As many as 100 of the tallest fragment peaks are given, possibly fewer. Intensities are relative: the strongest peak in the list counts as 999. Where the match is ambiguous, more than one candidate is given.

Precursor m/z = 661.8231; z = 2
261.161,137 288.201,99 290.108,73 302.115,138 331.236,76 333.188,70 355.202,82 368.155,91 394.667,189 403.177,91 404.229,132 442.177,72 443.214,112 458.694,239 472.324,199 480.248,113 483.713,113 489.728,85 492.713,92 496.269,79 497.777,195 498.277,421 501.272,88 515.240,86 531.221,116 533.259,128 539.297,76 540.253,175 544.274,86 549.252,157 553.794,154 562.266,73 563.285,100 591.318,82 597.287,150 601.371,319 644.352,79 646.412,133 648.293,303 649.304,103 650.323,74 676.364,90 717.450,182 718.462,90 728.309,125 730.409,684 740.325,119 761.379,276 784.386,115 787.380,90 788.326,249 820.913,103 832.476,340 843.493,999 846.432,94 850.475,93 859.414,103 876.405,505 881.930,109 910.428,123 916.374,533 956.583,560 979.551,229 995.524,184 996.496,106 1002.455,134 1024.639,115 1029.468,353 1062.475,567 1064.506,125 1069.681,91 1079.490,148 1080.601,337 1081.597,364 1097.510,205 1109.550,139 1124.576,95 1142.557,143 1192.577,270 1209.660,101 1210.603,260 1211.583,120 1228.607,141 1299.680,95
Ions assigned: [(333.188, "y3 +TGR"), (404.229, "y4 +A"), (648.293, "y6 +DE"), (761.379, "y7 +I"), (876.405, "y8 +D"), (1062.475, "y9 +W"), (261.161, "b2 +FL"), (562.266, "b4 +WD")]
Ranking:
  FLWDIDEATGR - 0.90
Elemental formula: C60H87N15O19
Calculated monoisotopic mass: 1321.6303 Da
Error: +1.0 ppm
Share of listed intensity explained: 13%
Bond coverage: 6 of 10
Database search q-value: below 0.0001
From protein: Beta-ketoacyl-acyl carrier protein synthase (MXAN_7353, Q1CVW2)
Location: 47-57
Measured neutral mass: 1321.632 Da
Probably co-isolated: THEYEQQLIIEEAILR, 3+, precursor 662.35. Ions: y2 288.201, b3 368.155, y4 472.324, b4 531.221, y6 730.409, y7 843.493, b7 916.374, b8 1029.468

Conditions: The sample material stems from Myxococcus xanthus DK 1622. Sample conditions: strain: DK1622 background; material: cells. Proteins were digested with trypsin. Fragmentation: HCD; instrument: Orbitrap Exploris 480.